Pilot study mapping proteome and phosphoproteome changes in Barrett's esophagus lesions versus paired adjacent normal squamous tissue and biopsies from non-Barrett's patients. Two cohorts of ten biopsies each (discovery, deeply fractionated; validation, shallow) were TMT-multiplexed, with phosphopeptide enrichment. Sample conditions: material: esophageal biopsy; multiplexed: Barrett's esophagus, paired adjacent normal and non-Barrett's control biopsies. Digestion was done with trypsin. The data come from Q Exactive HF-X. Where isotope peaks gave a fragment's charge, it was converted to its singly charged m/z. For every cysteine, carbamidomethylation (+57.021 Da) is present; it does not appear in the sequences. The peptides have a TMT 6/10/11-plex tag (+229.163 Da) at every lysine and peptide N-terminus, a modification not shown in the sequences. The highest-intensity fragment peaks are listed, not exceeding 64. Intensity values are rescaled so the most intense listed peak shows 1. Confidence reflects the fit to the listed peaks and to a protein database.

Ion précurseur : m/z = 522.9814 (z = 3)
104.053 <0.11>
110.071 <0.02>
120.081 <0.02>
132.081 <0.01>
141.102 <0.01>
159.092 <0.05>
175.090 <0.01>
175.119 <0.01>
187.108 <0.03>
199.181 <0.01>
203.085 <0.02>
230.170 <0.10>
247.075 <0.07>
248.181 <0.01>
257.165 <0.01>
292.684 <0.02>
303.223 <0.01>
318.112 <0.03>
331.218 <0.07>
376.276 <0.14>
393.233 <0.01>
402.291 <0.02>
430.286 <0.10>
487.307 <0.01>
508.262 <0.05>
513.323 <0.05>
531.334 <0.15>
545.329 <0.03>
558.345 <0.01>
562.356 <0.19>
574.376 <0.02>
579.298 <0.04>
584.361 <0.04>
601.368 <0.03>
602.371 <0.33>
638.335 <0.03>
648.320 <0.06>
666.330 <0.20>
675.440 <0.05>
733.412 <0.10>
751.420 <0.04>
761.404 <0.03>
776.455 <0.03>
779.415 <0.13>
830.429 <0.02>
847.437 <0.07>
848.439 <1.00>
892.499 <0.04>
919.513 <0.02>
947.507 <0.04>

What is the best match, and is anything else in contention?
YDASILLWK
Probability correct: 99%

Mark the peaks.
666.330 b4 | 562.356 y2 | 376.276 y1 | 779.415 b5 | 230.170 cleaved tag | 648.320 b4-H2O | 675.440 y3 | 159.092 imm. W | 508.262 b2 | 579.298 b3 | 892.499 b6 | 751.420 a5 | 545.329 y2-NH3 | 761.404 b5-H2O | 638.335 a4 | 393.233 b1

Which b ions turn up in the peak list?
b1, b2, b3, b4, b5 and b6.

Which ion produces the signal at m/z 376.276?
What appears at m/z 376.276 is y1, namely the last residue (K), charge 1+.